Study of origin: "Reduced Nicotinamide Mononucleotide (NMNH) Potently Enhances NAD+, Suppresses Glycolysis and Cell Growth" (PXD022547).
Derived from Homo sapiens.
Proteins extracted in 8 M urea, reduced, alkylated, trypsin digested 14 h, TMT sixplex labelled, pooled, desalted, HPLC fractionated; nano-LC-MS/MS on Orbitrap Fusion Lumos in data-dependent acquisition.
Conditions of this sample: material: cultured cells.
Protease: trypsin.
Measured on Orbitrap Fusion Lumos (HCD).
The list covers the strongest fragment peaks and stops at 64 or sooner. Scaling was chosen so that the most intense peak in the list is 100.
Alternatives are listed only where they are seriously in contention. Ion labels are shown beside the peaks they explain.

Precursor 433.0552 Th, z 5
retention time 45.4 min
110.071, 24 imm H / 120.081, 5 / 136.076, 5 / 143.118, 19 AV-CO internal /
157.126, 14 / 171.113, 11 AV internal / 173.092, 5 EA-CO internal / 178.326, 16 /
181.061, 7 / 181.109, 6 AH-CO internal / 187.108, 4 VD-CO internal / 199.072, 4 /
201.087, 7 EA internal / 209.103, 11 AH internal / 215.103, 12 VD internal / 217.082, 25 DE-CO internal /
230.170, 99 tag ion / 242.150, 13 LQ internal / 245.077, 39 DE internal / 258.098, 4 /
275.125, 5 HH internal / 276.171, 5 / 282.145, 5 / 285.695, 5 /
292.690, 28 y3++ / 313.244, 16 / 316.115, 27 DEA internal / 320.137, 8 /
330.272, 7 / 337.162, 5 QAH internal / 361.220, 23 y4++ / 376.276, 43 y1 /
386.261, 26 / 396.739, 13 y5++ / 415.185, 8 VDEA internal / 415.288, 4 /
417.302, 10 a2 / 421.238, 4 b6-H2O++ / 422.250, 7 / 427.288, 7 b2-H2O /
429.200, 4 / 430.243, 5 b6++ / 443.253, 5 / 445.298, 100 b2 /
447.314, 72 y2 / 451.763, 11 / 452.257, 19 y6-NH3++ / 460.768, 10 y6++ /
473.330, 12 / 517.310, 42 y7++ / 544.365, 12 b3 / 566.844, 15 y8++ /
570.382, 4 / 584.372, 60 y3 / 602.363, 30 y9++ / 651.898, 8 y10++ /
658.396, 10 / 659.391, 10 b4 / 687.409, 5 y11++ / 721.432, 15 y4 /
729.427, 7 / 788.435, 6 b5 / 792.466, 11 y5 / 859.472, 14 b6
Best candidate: SK(tmt)VDEAVAVLQAHHAK(tmt)
Match confidence: very strong, 99%
Mods: a TMT 6/10/11-plex tag on K2 and a TMT 6/10/11-plex tag on K16 | Monoisotopic mass: 2160.2421 Da | Bonds covered: 14 of 15 | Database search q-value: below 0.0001 | Species: Homo sapiens | Precursor neutral mass: 2160.240 Da